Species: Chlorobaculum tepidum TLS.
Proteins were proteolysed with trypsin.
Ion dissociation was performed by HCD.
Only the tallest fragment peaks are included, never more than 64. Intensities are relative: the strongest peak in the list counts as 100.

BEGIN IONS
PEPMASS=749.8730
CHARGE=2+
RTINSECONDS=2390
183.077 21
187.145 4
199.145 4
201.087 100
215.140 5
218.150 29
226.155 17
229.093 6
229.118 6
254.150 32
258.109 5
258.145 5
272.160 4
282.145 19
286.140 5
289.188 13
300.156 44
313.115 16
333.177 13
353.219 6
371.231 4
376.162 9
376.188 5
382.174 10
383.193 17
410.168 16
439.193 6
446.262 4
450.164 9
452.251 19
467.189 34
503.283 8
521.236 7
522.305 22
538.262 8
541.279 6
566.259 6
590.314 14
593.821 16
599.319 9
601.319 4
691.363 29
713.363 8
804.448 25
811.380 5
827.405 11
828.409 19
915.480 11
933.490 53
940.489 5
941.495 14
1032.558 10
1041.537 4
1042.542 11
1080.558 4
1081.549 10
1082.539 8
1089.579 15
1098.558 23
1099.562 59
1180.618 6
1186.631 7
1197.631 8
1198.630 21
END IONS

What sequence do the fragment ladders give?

Precursor m/z = 749.8730, charge = 2+, neutral mass = 1497.731 Da.

The y ladder begins at 19.018 (water plus a proton) and is read from the C-terminus:
y2 218.150: +199.132 = perhaps A + K (order unknown)
y3 333.177: +115.027 = D
y4 446.262: +113.085 = L/I
y5 503.283: +57.021 = G
y6 590.314: +87.031 = S
y7 691.363: +101.049 = T
y8 804.448: +113.085 = L/I
y9 933.490: +129.042 = E
y10 1032.558: +99.068 = V
y11 1089.579: +57.021 = G
y12 1186.631: +97.052 = P
MH+ minus the last y ion: 312.11 = an open gap

Beginning at a proton (1.007), read the b ions from the N-terminus:
b? 313.115: +312.108 = an open gap
b? 410.168: +97.053 = P
b? 467.189: +57.021 = G
b? 566.259: +99.070 = V

So far the sequence reads (312.108 Da)PGVELTSGLD(199.132 Da), with masses in place of the unread parts. Mass does not tell L from I, so L stands for either.

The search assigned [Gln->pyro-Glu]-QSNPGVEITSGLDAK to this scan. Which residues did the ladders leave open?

[Gln->pyro-Glu]-QSN accounts for the 312.108 gap (calc. 312.107).
AK accounts for the 199.132 gap (calc. 199.132).
Its calculated mass is 1497.731 Da, and the precursor gives 1497.731.

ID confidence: 99%
Annotated peaks: {"y9": 933.490, "b5": 467.189, "internal-PGV": 254.150, "y7": 691.363, "y2": 218.150, "y8": 804.448, "internal-PGVE": 383.193, "b3": 313.115, "y12^2": 593.821, "b4": 410.168, "y11": 1089.579, "y6": 590.314, "y3": 333.177, "y9-18": 915.480, "y10": 1032.558, "a4": 382.174, "b5-17": 450.164, "y5": 503.283, "a6": 538.262, "y12": 1186.631, "b6": 566.259, "a5": 439.193, "internal-GVE": 286.140, "internal-SGL": 258.145, "y4": 446.262}
Further peaks fit a co-eluting peptide: EAVVGTLNNFYAAK, charge 2, m/z 748.89; its peaks: b2 201.087, y3 289.188, b3 300.156, y4 452.251, y5 599.319, y6 713.363, y7 827.405, y8 940.489, y9 1041.537, y10 1098.558, y11 1197.631